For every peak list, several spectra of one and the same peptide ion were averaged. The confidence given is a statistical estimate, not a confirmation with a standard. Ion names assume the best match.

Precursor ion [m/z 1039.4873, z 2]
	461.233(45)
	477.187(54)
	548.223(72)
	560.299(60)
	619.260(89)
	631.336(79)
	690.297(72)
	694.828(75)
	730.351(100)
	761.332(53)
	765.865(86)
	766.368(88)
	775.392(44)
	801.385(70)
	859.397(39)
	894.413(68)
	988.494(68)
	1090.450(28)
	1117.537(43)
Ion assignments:
- y5, 477.187
- y6 +A, 548.223
- y7 +A, 619.260
- y8 +A, 690.297
- y9 +A, 761.332
- y12 +EAE, 1090.450
- b4, 461.233
- b5 +V, 560.299
- b6 +A, 631.336
- b8 +GS, 775.392
- b10 +NV, 988.494
- b11 +E, 1117.537
Leading candidate: FVVDVAGSNVEAEAAAADAASN, probability 99%
Calculated monoisotopic mass: 2076.9600 Da
Protein's organism: Zea mays
Stretches of unproven order: F1-D4, G7-S8, N9-V10, A12-E13, D18-N22

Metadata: Organism: Zea mays. Peptides were fragmented with CID.